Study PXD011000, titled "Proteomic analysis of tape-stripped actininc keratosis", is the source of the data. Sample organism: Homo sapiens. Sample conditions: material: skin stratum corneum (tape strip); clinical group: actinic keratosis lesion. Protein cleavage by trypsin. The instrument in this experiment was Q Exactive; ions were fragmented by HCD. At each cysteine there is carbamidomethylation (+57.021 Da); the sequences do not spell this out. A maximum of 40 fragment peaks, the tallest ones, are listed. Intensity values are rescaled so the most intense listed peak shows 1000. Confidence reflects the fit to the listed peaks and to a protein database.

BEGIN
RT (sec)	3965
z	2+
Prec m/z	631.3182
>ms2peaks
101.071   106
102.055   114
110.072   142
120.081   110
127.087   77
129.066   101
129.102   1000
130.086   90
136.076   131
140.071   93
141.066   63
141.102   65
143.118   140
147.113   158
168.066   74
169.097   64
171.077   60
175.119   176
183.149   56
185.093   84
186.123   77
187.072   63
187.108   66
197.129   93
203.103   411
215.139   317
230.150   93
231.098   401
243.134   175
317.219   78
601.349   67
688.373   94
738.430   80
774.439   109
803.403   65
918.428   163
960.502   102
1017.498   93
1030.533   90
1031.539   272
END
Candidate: TEAGEGDVSVGIK (90%)
Molecular formula: C52H88N14O22
Error: +1.7 ppm
Neutral mass: 1260.622 Da
Peptide ends: one end was not made by the enzyme
Order not fixed by the main ion series: T1-E2, G4-E5, G6-V10, G11-I12
Peak assignments: 147.113 [y1], 317.219 [y3], 774.439 [y8], 960.502 [y10], 1031.539 [y11], 231.098 [b2], 129.102 [y1-H2O], 130.086 [y1-NH3], 203.103 [a2], 102.055 [immonium E]